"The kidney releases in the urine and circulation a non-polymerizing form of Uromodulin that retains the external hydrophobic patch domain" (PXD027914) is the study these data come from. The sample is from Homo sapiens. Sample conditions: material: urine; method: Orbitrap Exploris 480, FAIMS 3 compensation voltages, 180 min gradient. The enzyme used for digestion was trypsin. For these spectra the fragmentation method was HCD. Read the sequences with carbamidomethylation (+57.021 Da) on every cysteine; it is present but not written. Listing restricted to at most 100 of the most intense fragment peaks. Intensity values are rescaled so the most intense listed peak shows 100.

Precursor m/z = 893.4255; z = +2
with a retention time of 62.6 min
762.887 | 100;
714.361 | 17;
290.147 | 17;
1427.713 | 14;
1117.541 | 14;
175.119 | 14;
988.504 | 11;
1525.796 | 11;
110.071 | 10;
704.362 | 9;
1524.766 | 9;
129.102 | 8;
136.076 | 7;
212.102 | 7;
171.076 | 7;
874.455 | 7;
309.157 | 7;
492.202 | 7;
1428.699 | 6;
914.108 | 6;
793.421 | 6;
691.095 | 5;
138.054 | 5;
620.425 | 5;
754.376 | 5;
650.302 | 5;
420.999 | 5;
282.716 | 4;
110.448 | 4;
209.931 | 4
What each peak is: 175.12 = y(1); 212.10 = int. PN; 290.15 = y(2); 309.16 = int. PPN; 492.20 = y(4); 704.36 = y(6); 714.36 = y(13)^2; 754.38 = y(14)-NH3^2; 762.89 = y(14)^2; 874.46 = y(8); 988.50 = y(9); 1117.54 = y(10); 1427.71 = y(13); 1524.77 = y(14)
Interpretation: CTPPNVENGILVSDN(deam)R, probability 99%
PTMs: deamidation on N15
Chemical formula: C73H120N22O28S
Calculated mass: 1784.8363 Da
Precursor mass error: +0.1 ppm
Backbone bonds with an ion: 9 of 15
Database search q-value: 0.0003
Order taken from the database: C1-T2, P4-V6, G9-I10, L11-V12, S13-D14